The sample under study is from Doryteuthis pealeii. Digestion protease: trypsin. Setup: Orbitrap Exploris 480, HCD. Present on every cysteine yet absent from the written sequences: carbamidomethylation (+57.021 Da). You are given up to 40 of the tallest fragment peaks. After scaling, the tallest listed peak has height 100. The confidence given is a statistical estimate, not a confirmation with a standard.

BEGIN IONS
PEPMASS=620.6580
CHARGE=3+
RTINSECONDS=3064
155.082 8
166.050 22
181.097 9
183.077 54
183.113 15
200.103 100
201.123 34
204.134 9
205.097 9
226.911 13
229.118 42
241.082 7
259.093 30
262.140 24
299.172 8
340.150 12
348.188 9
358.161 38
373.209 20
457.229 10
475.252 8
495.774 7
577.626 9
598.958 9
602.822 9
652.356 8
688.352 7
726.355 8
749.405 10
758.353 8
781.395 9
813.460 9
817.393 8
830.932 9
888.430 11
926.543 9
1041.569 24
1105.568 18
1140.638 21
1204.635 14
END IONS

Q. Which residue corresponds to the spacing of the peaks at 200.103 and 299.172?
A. The gap equals 99.069 and corresponds to valine (V), which has a residue mass of 99.068.

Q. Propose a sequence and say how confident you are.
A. AQVEEVVDIM[Oxidation]RVNVDK
ID confidence: 99%

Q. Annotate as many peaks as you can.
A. 183.077 is b2-NH3, 200.103 is b2, 262.140 is y2, 299.172 is b3, 340.150 is internal-VEE-H2O, 358.161 is internal-VEE, 457.229 is internal-VEEV, 475.252 is y4, 495.774 is y8++, 602.822 is y10++, 652.356 is y11++, 781.395 is y13++, 813.460 is y7-CH4SO, 830.932 is y14++, 926.543 is y8-CH4SO, 1041.569 is y9-CH4SO, 1105.568 is y9, 1140.638 is y10-CH4SO, 1204.635 is y10

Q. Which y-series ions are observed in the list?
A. y2, y4, y8, y9, y10, y11, y13 and y14.